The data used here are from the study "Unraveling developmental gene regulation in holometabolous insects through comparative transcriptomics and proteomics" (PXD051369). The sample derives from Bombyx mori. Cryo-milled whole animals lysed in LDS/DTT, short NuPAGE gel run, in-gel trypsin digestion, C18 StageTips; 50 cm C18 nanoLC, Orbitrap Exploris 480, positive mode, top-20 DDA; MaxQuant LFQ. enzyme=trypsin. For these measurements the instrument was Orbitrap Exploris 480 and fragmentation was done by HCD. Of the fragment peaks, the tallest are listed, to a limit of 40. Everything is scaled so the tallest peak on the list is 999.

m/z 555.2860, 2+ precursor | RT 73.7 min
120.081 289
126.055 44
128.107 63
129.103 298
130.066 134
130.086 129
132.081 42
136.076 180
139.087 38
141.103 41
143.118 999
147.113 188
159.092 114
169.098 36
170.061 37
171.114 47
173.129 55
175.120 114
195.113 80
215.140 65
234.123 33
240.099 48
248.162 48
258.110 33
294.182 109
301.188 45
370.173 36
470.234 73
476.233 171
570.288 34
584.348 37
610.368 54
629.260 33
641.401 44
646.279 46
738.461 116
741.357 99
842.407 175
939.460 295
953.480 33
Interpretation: (cam)-LPTGNFEFK [0.90]
Molecular formula: C52H76N12O15 | Calculated monoisotopic mass: 1108.5553 Da | Precursor mass error: +1.9 ppm | Share of listed intensity explained: 60% | Precursor neutral mass: 1108.557 Da | Residues the ladder does not order: G4-E7
Assignments: 120.081 imm F; 129.103 y1-H2O; 130.086 y1-NH3; 143.118 a1; 147.113 y1; 171.114 b1; 294.182 y2; 370.173 int PTGN; 470.234 y8(2+); 741.357 y6; 842.407 y7; 939.460 y8